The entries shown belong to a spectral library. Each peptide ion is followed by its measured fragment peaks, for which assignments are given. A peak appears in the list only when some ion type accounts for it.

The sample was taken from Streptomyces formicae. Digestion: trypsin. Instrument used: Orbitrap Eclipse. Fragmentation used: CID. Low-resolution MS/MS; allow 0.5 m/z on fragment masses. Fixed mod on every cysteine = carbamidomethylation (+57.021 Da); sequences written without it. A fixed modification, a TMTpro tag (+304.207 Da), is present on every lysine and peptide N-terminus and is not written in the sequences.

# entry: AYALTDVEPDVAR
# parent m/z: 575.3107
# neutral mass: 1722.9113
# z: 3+
#mass	RelativeIntensity (%)	label
246.1	5	y2
279.2	8	y5++
393.2	5	y7++
412.7	19	b5++
450.7	4	y8++
461.3	33	b6-H2O++
470.2	25	b6++
501.3	13	y9++
510.8	11	b7-H2O++
511.3	11	a2
519.7	80	b7++
557.3	100	y5
584.4	9	b8++ or y11-H2O++
610.3	23	b3
611.2	9	b3 13C
686.3	72	y6
687.3	37	y6 13C
723.5	27	b4
724.5	15	b4 13C
739.8	3	b11++
785.4	20	y7
786.4	12	y7 13C
824.4	8	b5
900.4	12	y8
939.5	26	b6
1001.5	5	y9
1167.6	4	b8
1168.5	3	b8 13C
$$$$
How sure: 99%

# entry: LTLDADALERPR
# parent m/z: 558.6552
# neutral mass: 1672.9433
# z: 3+
#mass	RelativeIntensity (%)	label
214.6	8	y3++
272.2	7	y2
371.2	100	y6++
411.2	4	y3-NH3
418.3	6	b1
428.2	3	y3
428.7	5	y7++
464.2	91	y8++
467.4	3	b6++
501.3	3	b2-H2O
519.4	9	b2
539.3	3	y4-H2O
540.3	16	y4-NH3
552.7	9	p-H2O+++
632.5	6	b3
653.4	7	y5-NH3
670.4	2	y5
701.9	13	b10++
741.5	5	y6
747.5	57	b4
748.5	16	b4 13C
750.3	7	b11++
927.5	3	y8
933.5	34	b6
934.5	12	b6 13C
1004.6	5	b7
1246.7	7	b9
1247.6	3	b9 13C
$$$$
How sure: 99%